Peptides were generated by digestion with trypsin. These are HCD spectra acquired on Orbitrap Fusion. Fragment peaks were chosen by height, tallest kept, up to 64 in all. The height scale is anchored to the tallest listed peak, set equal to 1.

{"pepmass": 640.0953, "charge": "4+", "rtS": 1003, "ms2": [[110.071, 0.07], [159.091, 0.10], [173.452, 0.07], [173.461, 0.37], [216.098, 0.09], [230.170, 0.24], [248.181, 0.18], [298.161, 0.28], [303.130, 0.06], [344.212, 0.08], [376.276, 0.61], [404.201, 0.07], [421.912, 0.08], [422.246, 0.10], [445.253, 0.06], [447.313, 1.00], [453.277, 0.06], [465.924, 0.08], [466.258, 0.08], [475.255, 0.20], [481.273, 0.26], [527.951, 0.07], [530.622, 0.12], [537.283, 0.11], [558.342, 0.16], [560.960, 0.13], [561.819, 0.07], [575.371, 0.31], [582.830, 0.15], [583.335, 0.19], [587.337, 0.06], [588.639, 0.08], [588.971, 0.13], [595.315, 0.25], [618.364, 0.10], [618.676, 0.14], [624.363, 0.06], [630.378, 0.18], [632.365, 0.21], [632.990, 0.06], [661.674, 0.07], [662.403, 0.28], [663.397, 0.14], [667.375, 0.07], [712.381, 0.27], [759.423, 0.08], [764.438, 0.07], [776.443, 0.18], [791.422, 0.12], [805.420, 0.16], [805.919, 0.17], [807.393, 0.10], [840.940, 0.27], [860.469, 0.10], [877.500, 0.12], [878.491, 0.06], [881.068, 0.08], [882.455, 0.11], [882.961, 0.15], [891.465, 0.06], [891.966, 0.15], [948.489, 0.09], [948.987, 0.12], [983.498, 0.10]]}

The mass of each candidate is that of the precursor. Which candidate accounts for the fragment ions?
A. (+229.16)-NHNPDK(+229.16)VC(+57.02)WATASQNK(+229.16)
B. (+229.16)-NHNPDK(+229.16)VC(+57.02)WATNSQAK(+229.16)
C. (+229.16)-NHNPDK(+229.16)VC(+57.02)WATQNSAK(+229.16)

Candidate B: (+229.16)-NHNPDK(+229.16)VC(+57.02)WATNSQAK(+229.16). Count the b and y ions that match: 19 for A, 24 for B and 20 for C.

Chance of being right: 0.99
Fragment assignments:
| m/z | ion |
|---|---|
| 376.28 | y_1+ +K(+229.16) |
| 447.31 | y_2+ +A |
| 575.37 | y_3+ +Q |
| 662.40 | y_4+ +S |
| 776.44 | y_5+ +N |
| 877.50 | y_6+ +T |
| 344.21 | b_1+ +(+229.16)-N |
| 481.27 | b_2+ +H |
| 595.32 | b_3+ +N |
| 298.16 | b_3++ |
| 807.39 | b_5+ +PD |
| 404.20 | b_5++ |
| 582.83 | b_6++ +K(+229.16) |
| 632.37 | b_7++ +V |
| 421.91 | b_7+++ |
| 712.38 | b_8++ +C(+57.02) |
| 475.26 | b_8+++ |
| 805.42 | b_9++ +W |
| 537.28 | b_9+++ |
| 840.94 | b_10++ +A |
| 560.96 | b_10+++ |
| 891.47 | b_11++ +T |
| 948.49 | b_12++ +N |
| 661.67 | b_13+++ +S |
| 558.34 | y_3-NH3+ |
| 759.42 | y_5-NH3+ |
| 860.47 | y_6-NH3+ |
| 466.26 | y_7-NH3++ |
| 882.46 | b_11-H2O++ |
| 453.28 | a_2+ |
| 216.10 | int. TN |
| 303.13 | int. TNS |
| 110.07 | imm(H) |
| 159.09 | imm(W) |
| 230.17 | whole tag |
| 422.25 | b_7+++ isotope |
| 583.34 | b_6++ isotope |
| 805.92 | b_9++ isotope |
| 882.96 | b_11-H2O++ isotope |
| 948.99 | b_12++ isotope |